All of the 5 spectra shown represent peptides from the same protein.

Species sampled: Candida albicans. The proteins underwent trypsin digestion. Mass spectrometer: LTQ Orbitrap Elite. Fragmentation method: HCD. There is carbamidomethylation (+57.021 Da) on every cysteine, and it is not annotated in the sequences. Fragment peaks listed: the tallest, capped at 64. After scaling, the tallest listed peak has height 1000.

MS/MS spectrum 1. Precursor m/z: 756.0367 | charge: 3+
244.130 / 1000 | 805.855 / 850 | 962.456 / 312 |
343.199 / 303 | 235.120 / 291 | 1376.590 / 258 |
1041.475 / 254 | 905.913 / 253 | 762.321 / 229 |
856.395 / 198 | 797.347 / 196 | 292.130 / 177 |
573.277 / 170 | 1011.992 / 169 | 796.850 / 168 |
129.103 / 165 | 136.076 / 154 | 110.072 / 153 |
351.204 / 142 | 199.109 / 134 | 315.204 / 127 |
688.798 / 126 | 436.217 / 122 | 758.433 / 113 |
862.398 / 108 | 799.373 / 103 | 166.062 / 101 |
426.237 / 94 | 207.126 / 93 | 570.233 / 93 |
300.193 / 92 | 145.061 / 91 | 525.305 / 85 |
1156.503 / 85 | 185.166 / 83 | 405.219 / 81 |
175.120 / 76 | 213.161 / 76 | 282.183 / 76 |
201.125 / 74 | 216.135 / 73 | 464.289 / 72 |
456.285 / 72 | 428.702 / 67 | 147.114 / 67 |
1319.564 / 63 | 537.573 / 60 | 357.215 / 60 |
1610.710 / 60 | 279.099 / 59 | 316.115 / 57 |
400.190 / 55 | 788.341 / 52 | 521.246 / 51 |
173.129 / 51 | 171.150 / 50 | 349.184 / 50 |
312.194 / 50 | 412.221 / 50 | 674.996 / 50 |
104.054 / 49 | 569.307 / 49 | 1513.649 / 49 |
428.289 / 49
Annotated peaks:
| m/z | ion |
|---|---|
| 175.120 | y1 |
| 349.184 | y3 |
| 436.217 | y4 |
| 573.277 | y5 |
| 799.373 | y7 |
| 400.190 | y7++ |
| 856.395 | y8 |
| 428.702 | y8++ |
| 1041.475 | y10 |
| 521.246 | y10++ |
| 1156.503 | y11 |
| 1319.564 | y12 |
| 1376.590 | y13 |
| 688.798 | y13++ |
| 1513.649 | y14 |
| 1610.710 | y15 |
| 805.855 | y15++ |
| 862.398 | y16++ |
| 905.913 | y17++ |
| 962.456 | y18++ |
| 1011.992 | y19++ |
| 674.996 | y19+++ |
| 145.061 | b2 |
| 244.130 | b3 |
| 343.199 | b4 |
| 456.285 | b5 |
| 796.850 | y15-H2O++ |
| 797.347 | y15-NH3++ |
| 525.305 | b6-H2O |
| 216.135 | a3 |
| 315.204 | a4 |
| 428.289 | a5 |
| 173.129 | int(LS-CO) |
| 185.166 | int(VL-CO) |
| 201.125 | int(LS) |
| 207.126 | int(PH-CO) |
| 213.161 | int(VL) |
| 235.120 | int(PH) |
| 279.099 | int(YD) |
| 282.183 | int(VLS-H2O) |
| 300.193 | int(VLS) |
| 570.233 | int(PHGYD) |
| 110.072 | imm(H) |
| 136.076 | imm(Y) |
Ranked matches:
* SGVVLSLPHGYDGQGPEHSSSR	very strong

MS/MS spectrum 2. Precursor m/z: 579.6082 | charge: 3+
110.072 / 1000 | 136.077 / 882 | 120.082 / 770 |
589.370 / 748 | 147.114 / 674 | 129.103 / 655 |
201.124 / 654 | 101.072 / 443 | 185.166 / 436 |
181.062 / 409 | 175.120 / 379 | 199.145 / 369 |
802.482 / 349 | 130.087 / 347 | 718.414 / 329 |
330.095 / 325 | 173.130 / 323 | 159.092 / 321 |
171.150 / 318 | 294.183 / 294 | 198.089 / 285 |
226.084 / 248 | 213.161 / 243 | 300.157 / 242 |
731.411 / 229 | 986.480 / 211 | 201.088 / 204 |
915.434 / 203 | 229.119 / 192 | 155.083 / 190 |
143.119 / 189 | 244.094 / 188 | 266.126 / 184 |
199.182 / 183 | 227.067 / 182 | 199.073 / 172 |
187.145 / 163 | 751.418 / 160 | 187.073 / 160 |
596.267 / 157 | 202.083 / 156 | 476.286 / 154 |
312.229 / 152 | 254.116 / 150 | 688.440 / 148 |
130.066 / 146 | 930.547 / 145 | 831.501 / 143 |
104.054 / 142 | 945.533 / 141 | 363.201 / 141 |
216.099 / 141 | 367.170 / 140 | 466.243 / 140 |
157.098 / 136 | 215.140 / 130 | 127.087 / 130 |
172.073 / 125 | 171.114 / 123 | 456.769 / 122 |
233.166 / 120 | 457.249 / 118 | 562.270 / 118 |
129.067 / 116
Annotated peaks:
| m/z | ion |
|---|---|
| 147.114 | y1 |
| 294.183 | y2 |
| 457.249 | y3 |
| 915.434 | y7 |
| 986.480 | y8 |
| 562.270 | y9++ |
| 244.094 | b2 |
| 129.103 | y1-H2O |
| 130.087 | y1-NH3 |
| 226.084 | b2-H2O |
| 227.067 | b2-NH3 |
| 596.267 | b6-H2O |
| 367.170 | b7-H2O++ |
| 101.072 | a1 |
| 216.099 | a2 |
| 110.072 | imm(H) |
| 120.082 | imm(F) |
| 136.077 | imm(Y) |
| 159.092 | imm(W) |
Ranked matches:
* QDPSSVHASWNAYFK	very strong
Probably co-isolated: DLQNVSLTLR/2 at m/z 579.83, with y1 175.120, b2 229.119, y5 589.370, y6 688.440, y7 802.482, y8 930.547

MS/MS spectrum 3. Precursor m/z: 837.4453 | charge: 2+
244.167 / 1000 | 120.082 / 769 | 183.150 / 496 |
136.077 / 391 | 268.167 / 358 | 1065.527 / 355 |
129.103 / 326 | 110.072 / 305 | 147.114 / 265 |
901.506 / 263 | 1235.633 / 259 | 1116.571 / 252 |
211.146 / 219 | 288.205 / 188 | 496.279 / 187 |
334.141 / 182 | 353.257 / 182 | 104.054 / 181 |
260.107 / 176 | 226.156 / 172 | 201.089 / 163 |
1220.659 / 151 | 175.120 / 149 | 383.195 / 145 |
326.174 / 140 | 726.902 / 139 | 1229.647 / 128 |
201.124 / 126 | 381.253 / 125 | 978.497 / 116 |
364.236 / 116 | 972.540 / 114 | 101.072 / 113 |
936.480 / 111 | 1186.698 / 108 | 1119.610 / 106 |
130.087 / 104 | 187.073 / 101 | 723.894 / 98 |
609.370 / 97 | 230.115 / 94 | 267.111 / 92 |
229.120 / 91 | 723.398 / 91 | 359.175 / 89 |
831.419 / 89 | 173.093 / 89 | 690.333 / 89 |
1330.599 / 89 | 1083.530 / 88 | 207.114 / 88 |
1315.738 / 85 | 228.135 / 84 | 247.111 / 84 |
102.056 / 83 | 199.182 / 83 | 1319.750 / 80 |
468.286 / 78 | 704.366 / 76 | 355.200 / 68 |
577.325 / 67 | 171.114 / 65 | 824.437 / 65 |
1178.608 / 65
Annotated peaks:
| m/z | ion |
|---|---|
| 147.114 | y1 |
| 244.167 | y2 |
| 831.419 | y8 |
| 978.497 | y9 |
| 1065.527 | y10 |
| 1178.608 | y11 |
| 1235.633 | y12 |
| 229.120 | b2 |
| 326.174 | b3 |
| 496.279 | b5 |
| 609.370 | b6 |
| 129.103 | y1-H2O |
| 130.087 | y1-NH3 |
| 226.156 | y2-H2O |
| 201.124 | a2 |
| 468.286 | a5 |
| 268.167 | int(PLG) |
| 381.253 | int(PLGI) |
| 383.195 | int(DPLG) |
| 120.082 | imm(F) |
Ranked matches:
* IDPLGISFGDNTTVPK	very strong

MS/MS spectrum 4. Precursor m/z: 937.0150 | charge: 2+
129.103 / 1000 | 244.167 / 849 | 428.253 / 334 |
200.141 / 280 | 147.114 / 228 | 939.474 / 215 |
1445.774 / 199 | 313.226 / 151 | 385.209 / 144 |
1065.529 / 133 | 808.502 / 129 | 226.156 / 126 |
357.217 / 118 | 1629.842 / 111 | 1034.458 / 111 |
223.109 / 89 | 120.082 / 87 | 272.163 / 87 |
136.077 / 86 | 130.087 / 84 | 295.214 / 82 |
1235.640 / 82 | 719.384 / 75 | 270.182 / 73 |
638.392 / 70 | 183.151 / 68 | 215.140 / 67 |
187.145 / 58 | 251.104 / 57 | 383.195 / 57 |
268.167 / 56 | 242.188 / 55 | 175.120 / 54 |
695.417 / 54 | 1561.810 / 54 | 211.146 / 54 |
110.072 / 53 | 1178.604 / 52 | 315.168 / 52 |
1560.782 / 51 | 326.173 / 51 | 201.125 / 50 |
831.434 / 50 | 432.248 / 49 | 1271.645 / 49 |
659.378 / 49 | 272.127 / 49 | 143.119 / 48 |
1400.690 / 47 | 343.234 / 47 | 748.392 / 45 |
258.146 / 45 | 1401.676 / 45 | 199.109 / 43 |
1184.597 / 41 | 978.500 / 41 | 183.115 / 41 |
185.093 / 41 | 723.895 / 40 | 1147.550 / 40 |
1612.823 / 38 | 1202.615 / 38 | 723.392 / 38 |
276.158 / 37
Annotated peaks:
| m/z | ion |
|---|---|
| 147.114 | y1 |
| 244.167 | y2 |
| 343.234 | y3 |
| 659.378 | y6 |
| 831.434 | y8 |
| 978.500 | y9 |
| 1065.529 | y10 |
| 1178.604 | y11 |
| 1235.640 | y12 |
| 1445.774 | y14 |
| 723.392 | y14++ |
| 1560.782 | y15 |
| 200.141 | b2 |
| 313.226 | b3 |
| 428.253 | b4 |
| 638.392 | b6 |
| 695.417 | b7 |
| 808.502 | b8 |
| 1629.842 | b16 |
| 129.103 | y1-H2O |
| 130.087 | y1-NH3 |
| 226.156 | y2-H2O |
| 183.115 | b2-NH3 |
| 295.214 | b3-H2O |
| 1612.823 | b16-NH3 |
| 183.151 | int(PL-CO) |
| 201.125 | int(IS) |
| 211.146 | int(PL) |
| 242.188 | int(KI) |
| 258.146 | int(GIS) |
| 268.167 | int(PLG) |
| 326.173 | int(IDP) |
| 357.217 | int(KID) |
| 383.195 | int(DPLG) |
| 120.082 | imm(F) |
| 723.895 | y14++ iso1 |
Ranked matches:
* AKIDPLGISFGDNTTVPK	very strong

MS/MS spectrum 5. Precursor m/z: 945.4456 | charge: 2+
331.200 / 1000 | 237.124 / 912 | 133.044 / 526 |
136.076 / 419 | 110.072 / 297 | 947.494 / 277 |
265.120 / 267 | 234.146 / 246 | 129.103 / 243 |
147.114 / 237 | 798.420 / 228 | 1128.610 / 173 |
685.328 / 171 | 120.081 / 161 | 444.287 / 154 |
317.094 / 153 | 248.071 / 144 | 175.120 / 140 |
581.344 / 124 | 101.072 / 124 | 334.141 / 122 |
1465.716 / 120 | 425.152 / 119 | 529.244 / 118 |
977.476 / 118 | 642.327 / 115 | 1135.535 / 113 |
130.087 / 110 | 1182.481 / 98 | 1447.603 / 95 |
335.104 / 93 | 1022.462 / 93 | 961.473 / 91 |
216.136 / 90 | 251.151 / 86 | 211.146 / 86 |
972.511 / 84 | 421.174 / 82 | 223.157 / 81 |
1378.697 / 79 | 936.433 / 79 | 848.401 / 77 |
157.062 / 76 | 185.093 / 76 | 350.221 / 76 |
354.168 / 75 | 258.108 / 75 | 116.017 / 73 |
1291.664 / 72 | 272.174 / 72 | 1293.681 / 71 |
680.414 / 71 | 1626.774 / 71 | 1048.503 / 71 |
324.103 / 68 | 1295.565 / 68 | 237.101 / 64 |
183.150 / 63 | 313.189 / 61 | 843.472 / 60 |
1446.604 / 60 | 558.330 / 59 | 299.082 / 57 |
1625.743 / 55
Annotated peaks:
| m/z | ion |
|---|---|
| 147.114 | y1 |
| 234.146 | y2 |
| 331.200 | y3 |
| 444.287 | y4 |
| 581.344 | y5 |
| 680.414 | y6 |
| 843.472 | y7 |
| 972.511 | y8 |
| 1128.610 | y10 |
| 1291.664 | y11 |
| 1378.697 | y12 |
| 1465.716 | y13 |
| 1625.743 | y14 |
| 265.120 | b2 |
| 425.152 | b3 |
| 1446.604 | b12 |
| 129.103 | y1-H2O |
| 130.087 | y1-NH3 |
| 216.136 | y2-H2O |
| 313.189 | y3-H2O |
| 237.124 | a2 |
| 936.433 | parent-H2O++ |
| 183.150 | int(IP-CO) |
| 185.093 | int(PS) |
| 211.146 | int(IP) |
| 223.157 | int(HI-CO) |
| 248.071 | int(CS) |
| 251.151 | int(HI) |
| 317.094 | int(CSS-H2O) |
| 324.103 | int(YC) |
| 335.104 | int(CSS) |
| 350.221 | int(VHI) |
| 529.244 | int(EYVH) |
| 110.072 | imm(H) |
| 133.044 | imm(C(cam)) |
| 136.076 | imm(Y) |
| 1447.603 | b12 iso1 |
Ranked matches:
* TYCSSYGVEYVHIPSK	very strong

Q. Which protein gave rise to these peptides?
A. 2-oxoglutarate dehydrogenase, mitochondrial (KGD1, A0A1D8PJ26).

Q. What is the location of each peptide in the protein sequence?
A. QDPSSVHASWNAYFK (55-69), AKIDPLGISFGDNTTVPK (131-148), IDPLGISFGDNTTVPK (133-148), TYCSSYGVEYVHIPSK (196-211), SGVVLSLPHGYDGQGPEHSSSR (754-775).

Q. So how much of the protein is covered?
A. They account for 71 of the protein's 996 residues (7%).